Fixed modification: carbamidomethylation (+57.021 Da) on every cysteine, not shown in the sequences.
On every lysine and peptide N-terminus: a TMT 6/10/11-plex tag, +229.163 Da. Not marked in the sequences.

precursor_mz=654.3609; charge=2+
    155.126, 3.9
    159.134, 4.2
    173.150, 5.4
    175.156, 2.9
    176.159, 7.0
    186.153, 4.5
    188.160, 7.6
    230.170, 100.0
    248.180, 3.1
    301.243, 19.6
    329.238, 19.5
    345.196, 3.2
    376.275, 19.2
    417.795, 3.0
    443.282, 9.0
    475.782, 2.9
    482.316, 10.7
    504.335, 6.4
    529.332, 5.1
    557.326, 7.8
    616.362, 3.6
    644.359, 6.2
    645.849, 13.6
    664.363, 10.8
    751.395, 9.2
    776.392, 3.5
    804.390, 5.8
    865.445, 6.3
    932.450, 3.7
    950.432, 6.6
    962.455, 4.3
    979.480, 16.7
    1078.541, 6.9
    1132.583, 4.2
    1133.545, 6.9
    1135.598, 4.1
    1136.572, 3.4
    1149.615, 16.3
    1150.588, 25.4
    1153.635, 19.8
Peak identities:
ion	m/z
intact tag	230.170
a1	301.243
b1	329.238
y1	376.275
b2	443.282
y2	504.335
a3	529.332
b3	557.326
a4	616.362
b4	644.359
prec-NH3 2+	645.849
y3	664.363
y4	751.395
a5	776.392
b5	804.390
y5	865.445
b6	932.450
y6-NH3	962.455
y6	979.480
Proposed sequence: VNNSCQK
Confidence: 99%
Modifications: only the fixed ones
Molecular formula: C48[13C]8H96N14[15N]2O17S
Theoretical neutral mass: 1306.7069 Da
Matched intensity: 64%
Bonds covered: 6 of 6
From protein: N-acylneuraminate cytidylyltransferase (CMAS, Q8NFW8)
Residues: 428-434
Species: Homo sapiens
Observed mass: 1306.707 Da

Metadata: In terms of species, the sample is from Homo sapiens. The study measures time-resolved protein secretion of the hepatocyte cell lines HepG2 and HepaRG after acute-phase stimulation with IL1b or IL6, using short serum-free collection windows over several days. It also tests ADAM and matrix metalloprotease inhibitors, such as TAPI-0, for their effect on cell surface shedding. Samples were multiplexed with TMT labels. Experimental condition: material: secretome (cell culture supernatant). Proteins were proteolysed with trypsin. Acquisition was done on Q Exactive.